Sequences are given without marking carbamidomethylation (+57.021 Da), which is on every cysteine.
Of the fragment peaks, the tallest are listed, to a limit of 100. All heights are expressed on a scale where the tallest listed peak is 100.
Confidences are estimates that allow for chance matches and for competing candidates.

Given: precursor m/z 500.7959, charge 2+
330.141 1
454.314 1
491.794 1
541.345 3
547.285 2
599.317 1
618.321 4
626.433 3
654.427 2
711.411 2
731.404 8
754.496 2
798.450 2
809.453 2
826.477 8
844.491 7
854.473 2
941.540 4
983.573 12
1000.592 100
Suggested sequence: RILASLGDR 99%
Formula: C42H77N15O13
Error: -5.3 ppm
Intensity explained: 85%
Backbone bonds with an ion: 7 of 8
From protein: Ankyrin repeat and sterile alpha motif domain-containing protein 1B (Anks1b, Q8BIZ1)
Location: 937-945
Organism: Mus musculus
Labelled peaks: 547.29 is y5 | 618.32 is y6 | 731.40 is y7 | 844.49 is y8 | 454.31 is b4 | 541.35 is b5 | 654.43 is b6 | 826.48 is b8 | 330.14 is y3-NH3 | 809.45 is b8-NH3 | 626.43 is a6 | 491.79 is p-H2O++ | 1000.59 is p

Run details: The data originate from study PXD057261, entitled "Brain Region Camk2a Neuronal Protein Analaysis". The sample under study is from Mus musculus. Brain tissue sonicated in urea/SDS lysis buffer, lipid and nucleic acid removal, pre-clearing, enrichment of azide-labelled proteins on DBCO agarose beads, digestion, desalting; nanoElute C18 25 cm, 32 min gradient, timsTOF Pro DDA-PASEF. The sample: extract: BONCAT-labelled protein enrichment (DBCO beads). Digestion enzyme: trypsin. For these measurements the instrument was timsTOF Pro.